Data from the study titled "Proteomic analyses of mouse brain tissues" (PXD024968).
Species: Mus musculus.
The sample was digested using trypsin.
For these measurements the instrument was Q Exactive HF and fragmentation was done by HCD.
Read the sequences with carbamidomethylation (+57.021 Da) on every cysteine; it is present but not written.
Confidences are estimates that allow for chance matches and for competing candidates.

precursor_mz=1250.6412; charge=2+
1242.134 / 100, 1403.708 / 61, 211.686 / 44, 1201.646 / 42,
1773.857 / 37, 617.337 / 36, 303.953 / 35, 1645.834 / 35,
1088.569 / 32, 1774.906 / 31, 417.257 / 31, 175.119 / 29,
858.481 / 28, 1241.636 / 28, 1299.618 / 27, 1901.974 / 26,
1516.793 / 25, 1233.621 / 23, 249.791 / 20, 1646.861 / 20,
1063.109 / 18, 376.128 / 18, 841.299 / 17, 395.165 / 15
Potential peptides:
* ENKNLQQEISDLTEQIAEGGKR (good, 90%)
Elemental formula: C103H174N32O40; Theoretical neutral mass: 2499.2565 Da; Intensity explained: 64%; Cleavages seen: 10 of 21; Neutral mass: 2499.268 Da
Marked peaks: 175.119 is y1, 417.257 is y4, 617.337 is y6, 858.481 is y8, 1088.569 is y10, 1201.646 is y11, 1403.708 is y13, 1516.793 is y14, 1645.834 is y15, 1901.974 is y17, 1299.618 is b11, 1241.636 is precursor-H2O 2+, 1242.134 is precursor-NH3 2+